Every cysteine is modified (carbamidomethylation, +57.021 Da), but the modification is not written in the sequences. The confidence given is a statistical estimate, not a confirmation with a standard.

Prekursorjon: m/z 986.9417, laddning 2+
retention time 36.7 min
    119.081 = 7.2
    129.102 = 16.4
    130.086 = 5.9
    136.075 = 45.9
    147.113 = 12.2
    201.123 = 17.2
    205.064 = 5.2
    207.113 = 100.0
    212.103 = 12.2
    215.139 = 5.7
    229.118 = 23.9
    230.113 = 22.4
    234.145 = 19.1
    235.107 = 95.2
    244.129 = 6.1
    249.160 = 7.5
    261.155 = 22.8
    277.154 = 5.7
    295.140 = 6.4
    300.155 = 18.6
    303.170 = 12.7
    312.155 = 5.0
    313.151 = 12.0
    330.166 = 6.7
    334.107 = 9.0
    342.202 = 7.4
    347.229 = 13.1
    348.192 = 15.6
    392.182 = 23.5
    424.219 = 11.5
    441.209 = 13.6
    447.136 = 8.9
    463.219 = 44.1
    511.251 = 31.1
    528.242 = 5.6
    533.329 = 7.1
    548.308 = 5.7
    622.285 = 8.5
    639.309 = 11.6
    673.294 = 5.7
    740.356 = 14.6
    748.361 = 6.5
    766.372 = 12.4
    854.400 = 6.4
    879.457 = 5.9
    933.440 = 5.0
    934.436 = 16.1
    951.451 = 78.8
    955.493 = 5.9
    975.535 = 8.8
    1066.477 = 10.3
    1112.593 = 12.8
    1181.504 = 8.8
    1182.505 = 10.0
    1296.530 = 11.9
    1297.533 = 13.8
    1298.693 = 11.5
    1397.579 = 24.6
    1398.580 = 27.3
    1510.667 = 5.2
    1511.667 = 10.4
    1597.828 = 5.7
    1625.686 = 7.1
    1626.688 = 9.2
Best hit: AYIDITDDDPNTQSYNK (99%)
Modifications: none; Mass error: -0.5 ppm; Bonds covered: 15 of 16; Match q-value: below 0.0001
Assigned peaks:
y1-18: 129.102
y1-17: 130.086
immonium Y: 136.075
y1: 147.113
internal ID-28: 201.123
a2: 207.113
internal PN: 212.103
internal IT: 215.139
internal ID: 229.118
internal TQ: 230.113
b2: 235.107
y2-17: 244.129
internal YI-28: 249.160
y2: 261.155
internal YI: 277.154
internal PNT-18: 295.140
internal DIT-18: 312.155
internal PNT: 313.151
internal DIT: 330.166
internal IDI: 342.202
b3: 348.192
internal YID: 392.182
y3: 424.219
internal PNTQ: 441.209
internal TDDD: 447.136
b4: 463.219
y4: 511.251
internal PNTQS: 528.242
y5-17: 622.285
y5: 639.309
y6: 740.356
y7: 854.400
y8-18: 933.440
y8: 951.451
y9: 1066.477
y10: 1181.504
y10 13C: 1182.505
y11: 1296.530
y11 13C: 1297.533
y12: 1397.579
y12 13C: 1398.580
y13: 1510.667
y14: 1625.686
y14 13C: 1626.688

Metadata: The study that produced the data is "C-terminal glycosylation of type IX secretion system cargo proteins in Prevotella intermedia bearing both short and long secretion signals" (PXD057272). The sample analysed here came from Prevotella intermedia ATCC 25611 = DSM 20706. The peptides result from digestion with trypsin. The instrument used was Orbitrap Fusion Lumos.